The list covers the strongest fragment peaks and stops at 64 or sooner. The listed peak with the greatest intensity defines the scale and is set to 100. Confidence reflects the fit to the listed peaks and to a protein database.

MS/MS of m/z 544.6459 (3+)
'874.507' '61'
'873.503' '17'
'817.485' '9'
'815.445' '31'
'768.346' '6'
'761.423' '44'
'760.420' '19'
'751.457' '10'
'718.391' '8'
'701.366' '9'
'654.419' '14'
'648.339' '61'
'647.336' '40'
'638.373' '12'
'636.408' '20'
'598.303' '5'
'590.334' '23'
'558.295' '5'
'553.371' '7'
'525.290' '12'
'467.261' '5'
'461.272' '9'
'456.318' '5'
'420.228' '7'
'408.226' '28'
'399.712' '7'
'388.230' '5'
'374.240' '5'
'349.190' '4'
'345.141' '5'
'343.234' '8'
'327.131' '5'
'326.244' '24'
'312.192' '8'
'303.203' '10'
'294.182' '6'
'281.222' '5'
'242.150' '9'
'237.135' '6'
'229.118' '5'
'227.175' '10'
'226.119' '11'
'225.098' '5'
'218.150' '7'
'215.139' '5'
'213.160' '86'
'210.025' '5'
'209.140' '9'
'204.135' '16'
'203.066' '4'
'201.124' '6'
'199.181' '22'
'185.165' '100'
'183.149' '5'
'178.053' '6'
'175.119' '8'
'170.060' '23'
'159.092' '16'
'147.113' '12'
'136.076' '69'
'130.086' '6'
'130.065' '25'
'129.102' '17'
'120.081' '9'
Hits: {"KLTPITYPQGLAMAK": "99%"}
PTMs: none | Mass error: +2.6 ppm | Intensity explained: 31% | Protein match: Ras-related C3 botulinum toxin substrate 1 (RAC1, P63000) | Taxon: Homo sapiens
Fragment annotation:
129.10 y1-H2O
130.09 y1-NH3
136.08 Imm-Y
147.11 y1
201.12 y2-NH3
218.15 y2
242.15 GLA internal
294.18 LTP-H2O internal
312.19 LTP internal
343.23 b3
349.19 y3
399.71 y8-NH3(2+)
408.23 y8(2+)
420.23 y4
467.26 PQGLA internal
553.37 b5
590.33 y6
598.30 PQGLAM internal
636.41 b6-H2O
654.42 b6
701.37 y7-NH3
718.39 y7
815.45 y8
817.49 b7

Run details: The biological source of the sample is Homo sapiens. Conditions of this sample: material: oocyte (single cell); time: germinal vesicle stage; treatment: none (immature). Digest: trypsin. Instrument = Q Exactive HF; fragmentation = HCD.